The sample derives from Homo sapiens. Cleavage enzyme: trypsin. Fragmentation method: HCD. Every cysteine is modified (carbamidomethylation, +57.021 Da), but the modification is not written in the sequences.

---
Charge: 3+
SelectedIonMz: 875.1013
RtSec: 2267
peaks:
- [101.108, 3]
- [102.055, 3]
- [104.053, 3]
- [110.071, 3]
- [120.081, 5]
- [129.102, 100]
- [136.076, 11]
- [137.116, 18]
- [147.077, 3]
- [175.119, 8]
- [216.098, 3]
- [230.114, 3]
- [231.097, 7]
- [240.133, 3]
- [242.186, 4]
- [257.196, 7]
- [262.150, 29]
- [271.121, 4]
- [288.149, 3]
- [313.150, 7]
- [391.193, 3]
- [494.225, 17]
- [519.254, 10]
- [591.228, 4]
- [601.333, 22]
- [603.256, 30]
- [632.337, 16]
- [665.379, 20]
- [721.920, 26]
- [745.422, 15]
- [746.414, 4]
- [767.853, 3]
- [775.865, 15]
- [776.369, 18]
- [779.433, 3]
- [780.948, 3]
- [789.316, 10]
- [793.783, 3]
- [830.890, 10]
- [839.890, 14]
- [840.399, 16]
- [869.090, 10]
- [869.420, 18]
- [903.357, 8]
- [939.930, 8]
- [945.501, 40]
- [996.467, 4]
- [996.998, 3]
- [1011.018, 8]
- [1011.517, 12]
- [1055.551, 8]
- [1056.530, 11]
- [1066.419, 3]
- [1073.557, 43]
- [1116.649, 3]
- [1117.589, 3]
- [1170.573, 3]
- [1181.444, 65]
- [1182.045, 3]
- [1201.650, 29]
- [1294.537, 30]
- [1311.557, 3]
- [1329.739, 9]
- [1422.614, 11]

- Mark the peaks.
  y1 175.119, y2 262.150, y3 391.193, y4 519.254, y5 632.337, y6 745.422, y8 945.501, y9 1073.557, y10 1201.650, y10 2+ 601.333, y11 1329.739, y11 2+ 665.379, y12 2+ 721.920, y13 2+ 779.433, y17 2+ 1011.018, b2 288.149, b5 603.256, b7 789.316, b8 903.357, b9 1066.419, b10 1181.444, b10 2+ 591.228, b11 1294.537, b12 1422.614, b13 2+ 775.865, b14 2+ 839.890, b16 2+ 939.930, b17 2+ 996.467, y9-H2O 1055.551, y9-NH3 1056.530, b2-NH3 271.121, b14-H2O 2+ 830.890, p-H2O 3+ 869.090, p-NH3 3+ 869.420, int IK 242.186, int KK 257.196, imm K 101.108, imm E 102.055, imm M 104.053, imm Y 136.076, b13 2+ iso1 776.369, b14 2+ iso1 840.399, y17 2+ iso1 1011.517

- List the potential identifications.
  MRAEDGENYDIKKQAEILQESR
Match confidence: 0.99

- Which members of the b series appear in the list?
  b2, b5, b7, b8, b9, b10, b11, b12, b13, b14, b16 and b17.

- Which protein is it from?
  Tubulin-specific chaperone A (TBCA, O75347), residues 40 to 61.